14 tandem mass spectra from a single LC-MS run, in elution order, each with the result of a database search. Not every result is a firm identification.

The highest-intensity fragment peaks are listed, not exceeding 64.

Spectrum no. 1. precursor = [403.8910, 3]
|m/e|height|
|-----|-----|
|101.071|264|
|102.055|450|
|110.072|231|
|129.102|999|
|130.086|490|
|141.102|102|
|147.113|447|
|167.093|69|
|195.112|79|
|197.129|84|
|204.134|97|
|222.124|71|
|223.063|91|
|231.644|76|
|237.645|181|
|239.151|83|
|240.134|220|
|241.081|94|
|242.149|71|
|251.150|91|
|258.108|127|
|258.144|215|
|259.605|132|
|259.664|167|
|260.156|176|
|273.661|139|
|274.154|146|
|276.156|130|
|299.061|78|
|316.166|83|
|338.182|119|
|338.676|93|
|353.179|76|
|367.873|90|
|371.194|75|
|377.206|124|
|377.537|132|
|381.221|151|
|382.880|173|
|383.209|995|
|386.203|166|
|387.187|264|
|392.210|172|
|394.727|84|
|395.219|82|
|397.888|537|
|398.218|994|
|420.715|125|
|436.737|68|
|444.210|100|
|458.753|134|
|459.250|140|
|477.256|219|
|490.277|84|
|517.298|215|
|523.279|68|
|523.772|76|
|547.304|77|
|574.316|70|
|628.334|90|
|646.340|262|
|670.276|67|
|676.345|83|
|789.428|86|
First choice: QKLH[+57.0215]ELQEK
Confidence: 0.75
Could also be: -
Peak annotations:
129.102,y(1)-H2O
398.218,prec-NH3 3+
397.888,prec-H2O 3+
130.086,y(1)-NH3
102.055,imm(E)
147.113,y(1)
387.187,y(3)-NH3
101.071,a(1)
646.340,y(5)
110.072,imm(H)
240.134,b(2)-NH3
477.256,y(7) 2+
517.298,y(4)
258.144,y(2)-H2O
386.203,y(3)-H2O
274.154,b(4)-NH3 2+
459.250,b(7)-NH3 2+
273.661,b(4)-H2O 2+
458.753,b(7)-H2O 2+
276.156,y(2)
258.108,int QE
420.715,y(6) 2+
338.182,b(5)-H2O 2+
338.676,b(5)-NH3 2+
628.334,y(5)-H2O
789.428,b(6)-NH3
394.727,b(6)-H2O 2+
676.345,b(5)-NH3
239.151,b(2)-H2O
395.219,b(6)-NH3 2+
547.304,b(4)-NH3
523.772,b(8)-NH3 2+
371.194,int ELQ
242.149,int LQ
523.279,b(8)-H2O 2+

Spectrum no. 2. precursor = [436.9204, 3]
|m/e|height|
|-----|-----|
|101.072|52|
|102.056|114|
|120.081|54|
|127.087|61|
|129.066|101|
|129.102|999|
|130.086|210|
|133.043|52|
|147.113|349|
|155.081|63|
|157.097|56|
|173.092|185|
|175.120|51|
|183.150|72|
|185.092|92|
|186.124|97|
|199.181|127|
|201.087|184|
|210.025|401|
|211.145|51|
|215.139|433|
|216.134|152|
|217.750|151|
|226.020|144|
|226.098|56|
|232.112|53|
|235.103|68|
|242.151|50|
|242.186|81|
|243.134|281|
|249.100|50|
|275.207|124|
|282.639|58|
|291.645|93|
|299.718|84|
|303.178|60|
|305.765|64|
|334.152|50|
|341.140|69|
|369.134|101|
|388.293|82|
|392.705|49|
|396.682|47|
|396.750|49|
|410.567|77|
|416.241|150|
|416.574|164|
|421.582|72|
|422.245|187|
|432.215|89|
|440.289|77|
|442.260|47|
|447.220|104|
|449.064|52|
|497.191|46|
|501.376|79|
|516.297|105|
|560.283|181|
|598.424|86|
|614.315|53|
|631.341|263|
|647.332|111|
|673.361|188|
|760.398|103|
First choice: SKEQLTPLIKK with an aluminium ion in place of three protons (+23.958 Da); the site is not settled
Confidence: 0.90
Could also be: -
Organism: Homo sapiens
Peak annotations:
129.102,y(1)-H2O
147.113,y(1)
130.086,y(1)-NH3
216.134,b(2)
275.207,y(2)
369.134,b(3)
598.424,y(5)
299.718,y(5) 2+
388.293,y(3)
501.376,y(4)
341.140,a(3)
101.072,imm(Q)
249.100,b(4) 2+
497.191,b(4)

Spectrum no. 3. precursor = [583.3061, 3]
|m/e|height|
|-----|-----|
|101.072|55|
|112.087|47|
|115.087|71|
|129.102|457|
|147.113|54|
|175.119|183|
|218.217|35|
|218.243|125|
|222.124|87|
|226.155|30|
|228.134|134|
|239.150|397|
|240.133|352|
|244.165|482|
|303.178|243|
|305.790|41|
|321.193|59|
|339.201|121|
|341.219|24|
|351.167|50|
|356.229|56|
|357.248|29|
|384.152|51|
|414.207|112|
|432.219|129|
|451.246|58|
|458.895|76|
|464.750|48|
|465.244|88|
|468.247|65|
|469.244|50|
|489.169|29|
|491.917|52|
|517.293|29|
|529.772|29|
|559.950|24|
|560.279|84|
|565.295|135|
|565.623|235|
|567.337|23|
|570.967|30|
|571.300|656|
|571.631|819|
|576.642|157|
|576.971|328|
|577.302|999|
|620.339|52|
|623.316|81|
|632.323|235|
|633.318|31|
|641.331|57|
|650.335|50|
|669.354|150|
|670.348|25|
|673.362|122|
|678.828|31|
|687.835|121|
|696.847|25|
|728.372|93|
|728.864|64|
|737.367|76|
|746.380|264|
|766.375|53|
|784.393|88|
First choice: QKVEPLRAELQEGAR, carrying an aluminium ion in place of three protons (+23.958 Da) at an undetermined site
Confidence: 0.90
Could also be: -
Organism: Homo sapiens
Peak annotations:
577.302,prec-H2O 3+
239.150,b(2)-H2O
240.133,b(2)-NH3
746.380,y(13) 2+
303.178,y(3)
632.323,y(11) 2+
175.119,y(1)
565.295,b(5)-NH3
432.219,y(4)
673.362,y(6)
339.201,b(3)-NH3
687.835,y(12)-H2O 2+
414.207,y(4)-H2O
560.279,y(5)
623.316,y(11)-H2O 2+
737.367,y(13)-H2O 2+
468.247,b(4)-NH3
356.229,b(3)
101.072,a(1)
650.335,b(11)-NH3 2+
112.087,imm(R-NH3)
696.847,y(12) 2+

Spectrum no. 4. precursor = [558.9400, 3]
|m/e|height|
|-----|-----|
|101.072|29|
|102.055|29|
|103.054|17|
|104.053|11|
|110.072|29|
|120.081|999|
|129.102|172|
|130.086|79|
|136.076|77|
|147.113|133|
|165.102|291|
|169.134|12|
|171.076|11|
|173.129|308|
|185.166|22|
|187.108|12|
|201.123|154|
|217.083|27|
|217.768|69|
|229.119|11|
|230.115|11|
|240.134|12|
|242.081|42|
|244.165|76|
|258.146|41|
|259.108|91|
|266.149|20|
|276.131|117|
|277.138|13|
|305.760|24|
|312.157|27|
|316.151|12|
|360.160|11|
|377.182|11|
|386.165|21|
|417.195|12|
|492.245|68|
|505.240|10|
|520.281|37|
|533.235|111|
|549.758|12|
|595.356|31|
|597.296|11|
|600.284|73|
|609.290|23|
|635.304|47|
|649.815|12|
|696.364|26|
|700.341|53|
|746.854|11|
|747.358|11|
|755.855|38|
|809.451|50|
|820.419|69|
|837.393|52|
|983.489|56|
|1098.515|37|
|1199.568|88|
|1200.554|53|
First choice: FQTVTDYGKDLMEK
Confidence: 0.99
Could also be: -
Elemental formula: C74H115N17O25S
Matched intensity: 74%
Cleavages seen: 10 of 13
Organism: Homo sapiens
Peak annotations:
120.081,imm(F)
173.129,int TV-CO
129.102,y(1)-H2O
201.123,int TV
147.113,y(1)
276.131,b(2)
259.108,b(2)-NH3
1199.568,y(10)
130.086,y(1)-NH3
136.076,imm(Y)
600.284,y(10) 2+
820.419,y(7)
492.245,y(8) 2+
983.489,y(8)
700.341,b(12) 2+
837.393,b(7)-H2O
635.304,y(5)
258.146,y(2)-H2O
755.855,b(13)-H2O 2+
520.281,y(4)
1098.515,y(9)
101.072,imm(Q)
102.055,imm(E)
217.083,int TD
649.815,y(11) 2+
549.758,y(9) 2+
316.151,int VTD
417.195,int TVTD
230.115,int QT
377.182,b(3)
229.119,int DL
360.160,b(3)-NH3
104.053,imm(M)

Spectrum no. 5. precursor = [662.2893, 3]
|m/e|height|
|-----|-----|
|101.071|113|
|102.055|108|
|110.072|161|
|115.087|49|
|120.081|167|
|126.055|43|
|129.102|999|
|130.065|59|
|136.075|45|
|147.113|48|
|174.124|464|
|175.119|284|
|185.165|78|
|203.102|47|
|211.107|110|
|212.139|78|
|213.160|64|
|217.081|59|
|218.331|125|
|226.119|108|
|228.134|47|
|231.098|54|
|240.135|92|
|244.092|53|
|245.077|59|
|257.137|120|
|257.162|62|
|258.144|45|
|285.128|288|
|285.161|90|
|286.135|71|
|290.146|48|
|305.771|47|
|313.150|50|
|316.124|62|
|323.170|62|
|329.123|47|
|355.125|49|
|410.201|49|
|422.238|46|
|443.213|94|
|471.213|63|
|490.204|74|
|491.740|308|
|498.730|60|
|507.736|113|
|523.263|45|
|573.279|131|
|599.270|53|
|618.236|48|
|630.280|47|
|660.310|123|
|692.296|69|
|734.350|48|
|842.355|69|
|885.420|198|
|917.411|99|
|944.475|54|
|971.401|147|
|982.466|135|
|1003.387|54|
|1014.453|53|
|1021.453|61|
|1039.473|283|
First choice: no peptide assigned

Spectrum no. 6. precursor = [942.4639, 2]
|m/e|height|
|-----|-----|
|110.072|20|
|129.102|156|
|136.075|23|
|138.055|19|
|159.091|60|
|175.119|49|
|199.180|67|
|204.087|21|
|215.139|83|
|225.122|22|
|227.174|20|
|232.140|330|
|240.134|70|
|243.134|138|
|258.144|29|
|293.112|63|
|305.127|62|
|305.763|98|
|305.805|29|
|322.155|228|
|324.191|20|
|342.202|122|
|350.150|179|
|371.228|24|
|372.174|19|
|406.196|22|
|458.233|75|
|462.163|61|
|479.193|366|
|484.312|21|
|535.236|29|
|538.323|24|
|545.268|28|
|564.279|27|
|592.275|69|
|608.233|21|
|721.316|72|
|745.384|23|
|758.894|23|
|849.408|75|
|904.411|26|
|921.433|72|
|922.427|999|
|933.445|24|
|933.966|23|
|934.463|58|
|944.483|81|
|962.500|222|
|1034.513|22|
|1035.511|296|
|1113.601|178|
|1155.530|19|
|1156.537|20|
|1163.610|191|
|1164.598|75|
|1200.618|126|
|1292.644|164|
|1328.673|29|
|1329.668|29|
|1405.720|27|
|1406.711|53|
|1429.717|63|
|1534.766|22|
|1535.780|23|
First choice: WYEIEKIPTTFEN[+0.9840]GR
Confidence: 0.95
Could also be: -
Elemental formula: C87H126N20O27
Matched intensity: 71%
Cleavages seen: 8 of 14
Organism: Homo sapiens
Peak annotations:
922.427,y(8)
479.193,b(3)
232.140,y(2)
1035.511,y(9)
322.155,a(2)
962.500,b(7)
1163.610,y(10)
350.150,b(2)
1292.644,y(11)
243.134,int EI
215.139,int EI-CO
944.483,b(7)-H2O
849.408,b(6)
721.316,b(5)
240.134,int EK-H2O
592.275,b(4)
293.112,int YE
159.091,imm(W)
175.119,y(1)
258.144,int EK
564.279,a(4)
1405.720,y(12)
904.411,y(8)-H2O
933.445,prec-H2O 2+
371.228,int IEK
758.894,y(13)-H2O 2+
1535.780,y(13) 13C
136.075,imm(Y)
406.196,int YEI
225.122,int EI-H2O
1534.766,y(13)
484.312,int IEKI
372.174,int EIE

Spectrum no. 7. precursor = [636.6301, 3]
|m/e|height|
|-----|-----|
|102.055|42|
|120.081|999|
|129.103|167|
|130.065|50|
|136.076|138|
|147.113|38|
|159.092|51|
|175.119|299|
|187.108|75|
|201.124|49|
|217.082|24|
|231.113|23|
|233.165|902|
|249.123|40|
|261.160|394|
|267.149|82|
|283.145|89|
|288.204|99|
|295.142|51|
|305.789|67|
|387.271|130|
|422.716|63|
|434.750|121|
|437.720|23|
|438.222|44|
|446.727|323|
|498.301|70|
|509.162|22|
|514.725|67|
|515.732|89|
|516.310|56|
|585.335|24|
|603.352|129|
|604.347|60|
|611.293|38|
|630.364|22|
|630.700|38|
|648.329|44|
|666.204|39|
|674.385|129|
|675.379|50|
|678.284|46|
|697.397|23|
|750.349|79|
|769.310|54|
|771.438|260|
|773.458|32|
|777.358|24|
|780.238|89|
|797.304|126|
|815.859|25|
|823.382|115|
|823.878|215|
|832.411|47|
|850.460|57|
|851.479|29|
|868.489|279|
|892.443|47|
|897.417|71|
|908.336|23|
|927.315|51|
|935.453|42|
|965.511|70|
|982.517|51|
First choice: IFFYDSENPPASEVLR and an aluminium ion in place of three protons (+23.958 Da), position not fixed by the fragments
Confidence: 0.90
Could also be: -
Organism: Homo sapiens
Peak annotations:
120.081,imm(F)
233.165,a(2)
261.160,b(2)
175.119,y(1)
868.489,y(8)
771.438,y(7)
136.076,imm(Y)
387.271,y(3)
603.352,y(5)
674.385,y(6)
797.304,b(6)
434.750,y(8) 2+
288.204,y(2)
267.149,int FF-CO
498.301,y(4)-H2O
965.511,y(9)-NH3
516.310,y(4)
769.310,a(6)
982.517,y(9)
295.142,int FF
102.055,imm(E)
851.479,y(8)-NH3
815.859,y(14)-NH3 2+
217.082,int SE
585.335,y(5)-H2O
908.336,b(7)-H2O

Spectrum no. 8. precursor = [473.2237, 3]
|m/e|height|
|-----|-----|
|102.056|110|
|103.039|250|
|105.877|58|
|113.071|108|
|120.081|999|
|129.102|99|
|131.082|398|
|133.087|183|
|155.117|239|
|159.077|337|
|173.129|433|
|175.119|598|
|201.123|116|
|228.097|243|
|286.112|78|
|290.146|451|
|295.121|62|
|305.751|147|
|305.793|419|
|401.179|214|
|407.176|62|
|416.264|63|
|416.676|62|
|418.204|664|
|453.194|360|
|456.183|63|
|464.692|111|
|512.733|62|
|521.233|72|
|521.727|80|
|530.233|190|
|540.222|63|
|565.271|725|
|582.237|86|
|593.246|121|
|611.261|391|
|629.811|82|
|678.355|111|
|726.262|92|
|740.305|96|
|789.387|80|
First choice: ASSIIDELFQDR, carrying an aluminium ion in place of three protons (+23.958 Da) at an undetermined site
Confidence: 0.90
Could also be: -
Organism: Homo sapiens
Peak annotations:
120.081,imm(F)
565.271,y(4)
418.204,y(3)
175.119,y(1)
290.146,y(2)
173.129,int SI-CO
131.082,a(2)
611.261,b(6)
453.194,int SIID[+23.9581]
159.077,b(2)
228.097,b(3)-H2O
401.179,y(3)-NH3
530.233,y(8) 2+
593.246,b(6)-H2O
201.123,int SI
678.355,y(5)
464.692,y(7)-H2O 2+
102.056,imm(E)
740.305,b(7)
789.387,y(6)-H2O
521.727,y(8)-NH3 2+
521.233,y(8)-H2O 2+

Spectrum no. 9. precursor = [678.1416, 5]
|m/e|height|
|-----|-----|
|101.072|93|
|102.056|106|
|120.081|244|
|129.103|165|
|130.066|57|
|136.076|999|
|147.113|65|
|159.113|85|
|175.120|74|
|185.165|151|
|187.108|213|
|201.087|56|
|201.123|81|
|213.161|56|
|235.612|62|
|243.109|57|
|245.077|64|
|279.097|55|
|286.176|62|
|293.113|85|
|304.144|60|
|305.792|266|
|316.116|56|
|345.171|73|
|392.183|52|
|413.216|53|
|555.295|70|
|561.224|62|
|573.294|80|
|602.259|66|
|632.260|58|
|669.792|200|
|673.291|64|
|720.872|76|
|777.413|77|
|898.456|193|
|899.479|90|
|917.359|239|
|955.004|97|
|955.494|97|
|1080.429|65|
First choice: [+57.0215]-RMPC[+57.0215]AEDYLSVVLNQLC[+57.0215]VLHEKTPVSDR
Confidence: 0.35
Could also be: -
Peak annotations:
136.076,imm(Y)
917.359,b(7)
187.108,int SV
898.456,y(15) 2+
185.165,int VL-CO
102.056,imm(E)
955.004,y(16) 2+
101.072,imm(Q)
159.113,int SV-CO
293.113,b(4)-NH3 2+
201.123,int LS
573.294,y(5)
777.413,y(13) 2+
720.872,y(12) 2+
175.120,y(1)
345.171,b(2)
555.295,y(5)-H2O
602.259,b(4)
1080.429,b(8)
245.077,int ED
673.291,b(5)
286.176,int SVV
632.260,b(10)-NH3 2+
243.109,int NQ
201.087,int AE
213.161,int VL
316.116,int AED
279.097,int DY
392.183,int DYL

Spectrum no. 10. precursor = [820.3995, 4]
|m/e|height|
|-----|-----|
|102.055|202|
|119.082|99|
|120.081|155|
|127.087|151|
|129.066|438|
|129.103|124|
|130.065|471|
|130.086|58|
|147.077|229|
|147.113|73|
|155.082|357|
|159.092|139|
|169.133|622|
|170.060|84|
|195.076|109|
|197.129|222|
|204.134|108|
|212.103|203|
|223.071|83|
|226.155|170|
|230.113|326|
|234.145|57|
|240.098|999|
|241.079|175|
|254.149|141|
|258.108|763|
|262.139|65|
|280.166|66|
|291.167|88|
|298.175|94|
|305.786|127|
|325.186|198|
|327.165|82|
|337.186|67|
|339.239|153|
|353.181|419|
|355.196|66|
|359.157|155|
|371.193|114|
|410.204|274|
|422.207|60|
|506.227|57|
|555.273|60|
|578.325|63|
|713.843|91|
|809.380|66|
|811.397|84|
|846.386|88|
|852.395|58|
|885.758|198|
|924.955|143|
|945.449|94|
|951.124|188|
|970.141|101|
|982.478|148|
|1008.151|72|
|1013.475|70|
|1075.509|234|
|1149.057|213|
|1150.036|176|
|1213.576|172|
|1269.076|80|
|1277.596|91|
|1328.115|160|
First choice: EQLGPVTQEFWDNLEKETEGLRQEM[+57.0215]SK
Confidence: 0.20
Could also be: EQLGPVTQEFWDNLEK[+57.0215]ETEGLRQEMSK - 0.15; EQLGPVTQEFWDNLEKETEGLRQE[+57.0215]MSK - 0.10; EQLGPVTQEFWDNLEKETE[+57.0215]GLRQEMSK - 0.10
Peak annotations (top candidate):
240.098,b(2)-H2O
258.108,b(2)
169.133,int PV-CO
353.181,b(3)-H2O
155.082,int GP
230.113,a(2)
410.204,b(4)-H2O
1075.509,y(17) 2+
197.129,int PV
1149.057,y(18) 2+
102.055,a(1)
885.758,y(21) 3+
951.124,y(23) 3+
241.079,b(2)-NH3
1213.576,y(19) 2+
1328.115,y(21) 2+
359.157,int TQE
120.081,imm(F)
127.087,int GP-CO
982.478,b(9)
924.955,y(15) 2+
254.149,int GPV
159.092,imm(W)
129.103,y(1)-H2O
371.193,b(3)
970.141,y(24) 3+
298.175,int PVT
1277.596,y(20) 2+
811.397,y(13) 2+
1269.076,y(20)-NH3 2+
147.113,y(1)
1013.475,b(17)-H2O 2+
809.380,y(19) 3+
355.196,int GPVT
280.166,int PVT-H2O
555.273,int PVTQE
422.207,y(3)
130.086,y(1)-NH3
506.227,int TQEF
234.145,y(2)

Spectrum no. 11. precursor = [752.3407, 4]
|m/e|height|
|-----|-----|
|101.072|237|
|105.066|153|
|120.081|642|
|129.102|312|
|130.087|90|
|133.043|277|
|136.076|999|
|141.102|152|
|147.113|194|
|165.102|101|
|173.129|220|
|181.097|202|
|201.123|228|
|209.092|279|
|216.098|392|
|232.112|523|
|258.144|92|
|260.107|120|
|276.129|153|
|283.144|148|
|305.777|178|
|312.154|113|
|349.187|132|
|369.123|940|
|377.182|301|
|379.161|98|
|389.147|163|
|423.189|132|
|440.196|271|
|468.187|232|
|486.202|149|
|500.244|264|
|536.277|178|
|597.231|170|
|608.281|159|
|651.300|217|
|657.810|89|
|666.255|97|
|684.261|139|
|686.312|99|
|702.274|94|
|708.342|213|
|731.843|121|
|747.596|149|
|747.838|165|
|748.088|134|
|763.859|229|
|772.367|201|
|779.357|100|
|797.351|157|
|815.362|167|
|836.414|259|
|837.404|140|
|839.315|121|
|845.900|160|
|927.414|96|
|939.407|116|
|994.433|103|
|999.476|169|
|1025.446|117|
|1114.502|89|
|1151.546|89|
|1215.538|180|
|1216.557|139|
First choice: unknown

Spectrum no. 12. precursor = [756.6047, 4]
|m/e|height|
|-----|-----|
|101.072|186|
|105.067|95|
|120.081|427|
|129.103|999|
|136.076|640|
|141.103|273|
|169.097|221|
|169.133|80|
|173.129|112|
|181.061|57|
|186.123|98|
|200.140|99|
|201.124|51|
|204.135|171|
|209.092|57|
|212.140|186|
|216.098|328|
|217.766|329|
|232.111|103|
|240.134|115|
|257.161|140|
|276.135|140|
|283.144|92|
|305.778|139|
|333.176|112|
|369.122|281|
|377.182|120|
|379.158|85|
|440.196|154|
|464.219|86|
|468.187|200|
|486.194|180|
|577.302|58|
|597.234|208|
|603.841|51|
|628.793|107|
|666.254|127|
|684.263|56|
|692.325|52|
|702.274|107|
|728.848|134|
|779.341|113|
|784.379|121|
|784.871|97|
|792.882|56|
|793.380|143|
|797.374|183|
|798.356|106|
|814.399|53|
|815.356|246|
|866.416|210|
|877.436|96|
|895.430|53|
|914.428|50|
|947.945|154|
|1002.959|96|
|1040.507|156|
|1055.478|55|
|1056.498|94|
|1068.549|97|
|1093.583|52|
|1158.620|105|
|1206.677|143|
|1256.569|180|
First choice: EPC[+57.0215]VESLVSQYFQTVTDYGKDLMEK[+57.0215]
Confidence: 0.35
Could also be: EPC[+57.0215]VESLVSQYFQTVTDYGKDLME[+57.0215]K - 0.35
Peak annotations (top candidate):
136.076,imm(Y)
120.081,imm(F)
216.098,int SQ
369.122,b(3)-H2O
815.356,b(7)
866.416,y(14) 2+
597.234,b(5)-H2O
468.187,b(4)-H2O
101.072,imm(Q)
486.194,b(4)
1256.569,y(10)
204.135,y(1)
1040.507,y(8)
947.945,y(15) 2+
276.135,int FQ
728.848,y(12) 2+
784.379,y(13)-NH3 2+
377.182,int FQT
333.176,y(2)
173.129,int SL-CO
702.274,b(6)
628.793,y(10) 2+
186.123,y(1)-H2O
877.436,y(7)
1002.959,y(16)-H2O 2+
464.219,y(3)
379.158,int SQY
577.302,y(4)
209.092,b(2)-H2O
684.263,b(6)-H2O
792.882,y(13) 2+
1055.478,y(17) 2+
692.325,y(5)
201.124,int SL
914.428,b(8)

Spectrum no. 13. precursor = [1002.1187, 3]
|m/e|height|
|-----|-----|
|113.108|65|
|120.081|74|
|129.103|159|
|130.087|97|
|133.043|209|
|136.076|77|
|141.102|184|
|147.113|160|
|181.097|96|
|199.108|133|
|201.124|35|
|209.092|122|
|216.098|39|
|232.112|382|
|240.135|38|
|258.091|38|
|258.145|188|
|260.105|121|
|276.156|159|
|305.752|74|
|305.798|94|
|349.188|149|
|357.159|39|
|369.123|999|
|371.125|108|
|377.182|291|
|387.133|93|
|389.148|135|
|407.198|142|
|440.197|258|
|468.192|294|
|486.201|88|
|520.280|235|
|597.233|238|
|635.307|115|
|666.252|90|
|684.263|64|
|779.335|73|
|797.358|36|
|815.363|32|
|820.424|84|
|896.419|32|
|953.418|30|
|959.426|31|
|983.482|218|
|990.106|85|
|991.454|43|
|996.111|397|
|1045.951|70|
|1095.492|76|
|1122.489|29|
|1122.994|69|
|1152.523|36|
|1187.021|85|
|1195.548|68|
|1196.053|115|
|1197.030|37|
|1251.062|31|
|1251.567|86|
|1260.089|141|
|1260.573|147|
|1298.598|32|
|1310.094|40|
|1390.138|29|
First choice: EPC[+57.0215]VESLVSQYFQTVTDYGKDLMEK, carrying a potassium ion in place of a proton (+37.956 Da) at an undetermined site
Confidence: 0.90
Could also be: -
Organism: Homo sapiens
Peak annotations:
369.123,b(3)-H2O
996.111,prec-H2O 3+
232.112,int C[+57.0215]V-CO
468.192,b(4)-H2O
377.182,int FQT
597.233,b(5)-H2O
520.280,y(4)
983.482,y(8)
133.043,imm(C(cam))
258.145,y(2)-H2O
147.113,y(1)
276.156,y(2)
129.103,y(1)-H2O
349.188,int YGK
407.198,y(3)
1260.089,y(21) 2+
389.148,int C[+57.0215]VE
199.108,a(2)
209.092,b(2)-H2O
260.105,int C[+57.0215]V
1196.053,y(20) 2+ 13C
635.307,y(5)
130.087,y(1)-NH3
387.133,b(3)
486.201,b(4)
1251.567,y(21)-NH3 2+
1187.021,y(20)-NH3 2+
820.424,y(7)
136.076,imm(Y)
1095.492,y(18) 2+
120.081,imm(F)
1045.951,y(17) 2+
1195.548,y(20) 2+
684.263,b(6)-H2O
357.159,int PC[+57.0215]V
216.098,int SQ
258.091,int PC[+57.0215]
797.358,b(7)-H2O
201.124,int SL
896.419,b(8)-H2O
815.363,b(7)
1251.062,y(21)-H2O 2+

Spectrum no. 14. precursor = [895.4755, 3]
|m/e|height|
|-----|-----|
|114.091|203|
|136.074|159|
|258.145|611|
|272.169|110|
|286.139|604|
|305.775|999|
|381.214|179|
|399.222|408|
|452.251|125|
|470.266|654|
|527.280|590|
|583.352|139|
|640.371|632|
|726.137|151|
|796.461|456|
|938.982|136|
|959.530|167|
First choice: [+57.0215]-DLLAGLPAPGVEVYC[+57.0215]LYGVGLPTPR
Confidence: 0.35
Could also be: D[+57.0215]LLAGLPAPGVEVYC[+57.0215]LYGVGLPTPR - 0.05
Peak annotations (top candidate):
470.266,b(4)
640.371,b(6)
258.145,a(2)
286.139,b(2)
527.280,b(5)
796.461,y(8)
399.222,b(3)
381.214,b(3)-H2O
959.530,y(9)
136.074,imm(Y)
583.352,y(5)
938.982,y(17) 2+
452.251,b(4)-H2O
272.169,y(2)

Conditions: Taxonomy: Homo sapiens. The study characterises the protein composition of HDL particles isolated from plasma of non-diabetic hemodialysis patients and compares it with HDL from healthy potential kidney donors. Label-free quantification identifies HDL proteins that are more or less abundant in hemodialysis patients. Conditions of this sample: material: HDL from plasma; clinical group: healthy control (potential kidney donor). The sample was digested using trypsin. MS instrument: Q Exactive.